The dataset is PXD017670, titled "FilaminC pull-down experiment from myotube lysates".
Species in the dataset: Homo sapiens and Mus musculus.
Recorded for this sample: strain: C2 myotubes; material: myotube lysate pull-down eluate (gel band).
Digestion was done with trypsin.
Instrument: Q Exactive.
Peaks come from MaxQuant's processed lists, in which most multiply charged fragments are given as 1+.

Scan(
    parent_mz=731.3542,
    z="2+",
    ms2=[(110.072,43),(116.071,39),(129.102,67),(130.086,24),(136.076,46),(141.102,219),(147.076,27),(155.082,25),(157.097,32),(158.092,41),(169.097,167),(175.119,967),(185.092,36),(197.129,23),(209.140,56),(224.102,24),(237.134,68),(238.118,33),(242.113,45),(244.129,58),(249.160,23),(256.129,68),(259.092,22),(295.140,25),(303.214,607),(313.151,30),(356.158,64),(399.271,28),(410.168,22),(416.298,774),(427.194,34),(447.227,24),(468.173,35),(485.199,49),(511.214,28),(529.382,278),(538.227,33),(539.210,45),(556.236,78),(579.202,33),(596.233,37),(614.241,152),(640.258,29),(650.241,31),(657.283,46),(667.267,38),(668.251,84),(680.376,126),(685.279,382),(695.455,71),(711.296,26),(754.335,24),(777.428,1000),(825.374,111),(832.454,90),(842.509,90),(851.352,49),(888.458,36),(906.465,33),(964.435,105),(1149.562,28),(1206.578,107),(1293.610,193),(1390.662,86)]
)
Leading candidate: APSGNEEPC(triox)LLKR
Confidence in the match: 0.90
Modified residues: trioxidation on C9
Calculated mass: 1460.6929 Da
Share of listed intensity explained: 82%
Stretches of unproven order: none
Peak identities: 141.102 = a2, 157.097 = int. PS-CO, 158.092 = y1-NH3, 169.097 = b2, 175.119 = y1, 185.092 = int. PS, 224.102 = int. PSG-H2O, 238.118 = b3-H2O, 242.113 = int. PSG, 256.129 = b3, 259.092 = int. EE, 295.140 = b4-H2O, 303.214 = y2, 313.151 = b4, 356.158 = int. PSGN, 399.271 = y3-NH3, 410.168 = b5-NH3, 416.298 = y3, 427.194 = b5, 485.199 = int. PSGNE, 529.382 = y4, 538.227 = b6-H2O, 539.210 = b6-NH3, 556.236 = b6, 614.241 = int. PSGNEE, 657.283 = a7, 667.267 = b7-H2O, 668.251 = b7-NH3, 680.376 = y5, 685.279 = b7, 777.428 = y6, 888.458 = y7-H2O, 906.465 = y7, 1149.562 = y9, 1206.578 = y10, 1293.610 = y11, 1390.662 = y12